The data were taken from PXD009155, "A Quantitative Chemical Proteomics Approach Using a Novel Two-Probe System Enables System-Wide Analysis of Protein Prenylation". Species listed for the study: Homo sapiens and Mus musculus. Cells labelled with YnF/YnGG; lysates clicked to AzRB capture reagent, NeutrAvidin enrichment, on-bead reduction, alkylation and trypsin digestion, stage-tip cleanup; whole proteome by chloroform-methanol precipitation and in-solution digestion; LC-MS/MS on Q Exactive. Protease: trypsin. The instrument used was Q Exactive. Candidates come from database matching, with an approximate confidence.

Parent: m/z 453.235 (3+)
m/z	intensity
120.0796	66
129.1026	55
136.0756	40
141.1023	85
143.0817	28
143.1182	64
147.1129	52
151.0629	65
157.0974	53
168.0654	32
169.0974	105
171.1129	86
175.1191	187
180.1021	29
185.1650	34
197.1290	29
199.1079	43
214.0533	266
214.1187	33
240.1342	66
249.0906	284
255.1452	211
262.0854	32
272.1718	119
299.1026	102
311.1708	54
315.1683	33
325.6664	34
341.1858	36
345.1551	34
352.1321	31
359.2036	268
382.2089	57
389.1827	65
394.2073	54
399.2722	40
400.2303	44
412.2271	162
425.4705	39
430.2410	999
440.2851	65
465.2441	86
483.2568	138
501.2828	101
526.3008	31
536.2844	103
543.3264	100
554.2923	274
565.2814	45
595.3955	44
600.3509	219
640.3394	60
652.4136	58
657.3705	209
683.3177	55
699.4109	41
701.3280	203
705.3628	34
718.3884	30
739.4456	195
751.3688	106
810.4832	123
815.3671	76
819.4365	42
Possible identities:
- TPAAAAAM[Oxidation]NLASPR | 99%
Chemical formula: C56H96N18O19S | Calculated monoisotopic mass: 1356.6820 Da | Bond coverage: 10 of 13
Labelled peaks: 430.2410 (y4); 554.2923 (b7); 359.2036 (y3); 255.1452 (y2-NH3); 657.3705 (y6); 701.3280 (b8); 175.1191 (y1); 412.2271 (y4-H2O); 483.2568 (b6); 272.1718 (y2); 751.3688 (b9-CH4SO); 169.0974 (internal PA); 536.2844 (b7-H2O); 543.3264 (y5); 171.1129 (a2); 465.2441 (b6-H2O); 141.1023 (internal PA-CO); 815.3671 (b9); 240.1342 (internal PAA); 640.3394 (y6-NH3); 382.2089 (internal PAAAA); 683.3177 (b8-H2O); 311.1708 (internal PAAA); 394.2073 (b5-H2O); 199.1079 (b2); 341.1858 (b4); 214.1187 (internal AAA); 262.0854 (internal M[Oxidation]N); 526.3008 (y5-NH3); 180.1021 (y3^2); 143.0817 (internal AA)